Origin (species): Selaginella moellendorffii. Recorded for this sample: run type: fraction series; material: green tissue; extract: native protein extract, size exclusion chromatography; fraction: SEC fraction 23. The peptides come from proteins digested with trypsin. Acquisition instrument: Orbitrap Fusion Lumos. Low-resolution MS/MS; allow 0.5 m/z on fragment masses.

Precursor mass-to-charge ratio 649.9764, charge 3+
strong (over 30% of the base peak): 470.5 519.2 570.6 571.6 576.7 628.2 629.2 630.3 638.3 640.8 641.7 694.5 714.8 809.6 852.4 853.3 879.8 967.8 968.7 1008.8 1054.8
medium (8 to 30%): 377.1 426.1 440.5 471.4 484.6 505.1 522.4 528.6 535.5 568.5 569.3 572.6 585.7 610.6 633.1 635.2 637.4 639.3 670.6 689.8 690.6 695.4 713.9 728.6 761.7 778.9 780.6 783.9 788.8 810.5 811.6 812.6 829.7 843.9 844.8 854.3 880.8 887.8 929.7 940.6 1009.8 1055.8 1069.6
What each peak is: y4 at 522.4, y5 +D at 637.4, y6 +G at 694.5, y7 +D at 809.6, y8 +M at 940.6, y9 +E at 1069.6, y9^2 at 535.5, b7 at 780.6, b8 +V at 879.8, b8^2 at 440.5, b9 +E at 1008.8, b9^2 at 505.1, b11^2 +MD at 628.2, b14^2 +GDE at 778.9, b15^2 +M(ox) at 852.4, b16^2 +A at 887.8, b5 or b10^2 at 570.6, y6 iso1 at 695.4, y7 iso1 at 810.5, b8 iso1 at 880.8, b9 iso1 at 1009.8
Sequence: IKVDNPIVEMDGDEM(ox)AR
Chance of being right: 99%
Formula: C80H134N22O30S2; Error: -0.2 ppm; Cleavages seen: 10 of 16; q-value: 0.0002; Stretches of unproven order: I1-I7